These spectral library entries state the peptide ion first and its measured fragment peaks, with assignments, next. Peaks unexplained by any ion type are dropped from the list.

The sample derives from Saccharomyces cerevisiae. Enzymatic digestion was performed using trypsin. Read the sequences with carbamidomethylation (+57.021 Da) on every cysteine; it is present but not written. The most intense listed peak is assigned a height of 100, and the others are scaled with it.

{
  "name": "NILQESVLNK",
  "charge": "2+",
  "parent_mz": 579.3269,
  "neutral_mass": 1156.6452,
  "moz": [129.102, 130.086, 147.113, 200.140, 217.082, 228.135, 242.150, 244.130, 258.109, 261.157, 272.162, 298.140, 316.152, 341.220, 345.142, 371.194, 374.241, 473.310, 560.343, 598.326, 671.367, 689.384, 799.430, 800.417, 817.443, 930.526],
  "height": [13, 3, 7, 100, 3, 41, 9, 3, 4, 15, 4, 2, 3, 12, 3, 4, 15, 5, 11, 3, 4, 20, 5, 18, 23, 54],
  "annotation": ["y1-H2O", "y1-NH3", "y1", "a2", "int(ES)", "b2", "int(LQ)", "y2-NH3", "int(QE)", "y2", "y5-NH3 2+", "int(ESV-H2O)", "int(ESV)", "b3", "int(QES)", "int(LQE)", "y3", "y4", "y5", "b5", "y6-H2O", "y6", "y7-H2O", "y7-NH3", "y7", "y8"]
}
Match confidence: very high, 99%

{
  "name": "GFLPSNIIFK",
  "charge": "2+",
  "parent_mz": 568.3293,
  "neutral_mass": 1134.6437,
  "moz": [120.080, 129.102, 130.087, 147.112, 177.102, 205.097, 294.182, 299.136, 407.264, 409.743, 412.219, 525.305, 721.424, 818.478],
  "height": [15, 7, 5, 9, 47, 46, 6, 17, 6, 38, 38, 14, 24, 100],
  "annotation": ["F immonium", "y1-H2O", "y1-NH3", "y1", "a2", "b2", "y2", "int(PSN)", "y3", "y7 2+", "int(LPSN)", "int(PSNII)", "y6", "y7"]
}
Match confidence: very high, 99%